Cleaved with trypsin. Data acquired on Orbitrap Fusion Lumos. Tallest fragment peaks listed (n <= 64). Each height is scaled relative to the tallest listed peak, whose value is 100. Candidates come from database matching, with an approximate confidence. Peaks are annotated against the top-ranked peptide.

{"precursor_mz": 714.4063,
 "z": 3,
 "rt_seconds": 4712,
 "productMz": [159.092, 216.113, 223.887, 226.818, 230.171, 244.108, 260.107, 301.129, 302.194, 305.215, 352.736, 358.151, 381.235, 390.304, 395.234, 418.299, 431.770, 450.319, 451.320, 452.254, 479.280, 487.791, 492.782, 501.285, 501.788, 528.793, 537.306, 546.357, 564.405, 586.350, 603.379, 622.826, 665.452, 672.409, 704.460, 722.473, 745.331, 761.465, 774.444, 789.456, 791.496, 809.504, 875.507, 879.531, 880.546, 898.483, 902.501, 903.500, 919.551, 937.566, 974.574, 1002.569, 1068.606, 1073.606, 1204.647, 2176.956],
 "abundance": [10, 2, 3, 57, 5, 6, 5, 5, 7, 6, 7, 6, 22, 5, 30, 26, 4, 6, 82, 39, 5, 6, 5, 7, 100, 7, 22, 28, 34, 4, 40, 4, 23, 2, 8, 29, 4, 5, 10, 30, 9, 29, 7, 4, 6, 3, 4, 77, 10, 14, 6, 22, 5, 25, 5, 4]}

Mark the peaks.
y1 +K[TMTpro]	451.320
y2 +I	564.405
y3 +T	665.452
y4 +G	722.473
y5 +S	809.504
y6 +A	880.546
y7 +G	937.566
y8 +M	1068.606
b1 +[TMTpro]-I	418.299
b2 +Q	546.357
b3 +G	603.379
b4 +W	789.456
b5 +N	903.500
b6 +V	1002.569
b7 +A	1073.606
b8 +M	1204.647
y4-H2O	704.460
y4-H2O++	352.736
y5-H2O	791.496
y6-H2O++	431.770
y7-H2O	919.551
b3-NH3	586.350
a1	390.304
a4	761.465
a5	875.507
a6	974.574
int GW-CO	216.113
int GW	244.108
int AMG	260.107
int WN	301.129
int GWN	358.151
W immonium	159.092
whole tag	305.215

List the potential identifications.
  [TMTpro]-IQGWNVAMGASGTIK[TMTpro] - near certain

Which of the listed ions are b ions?
b1, b2, b3, b4, b5, b6, b7 and b8.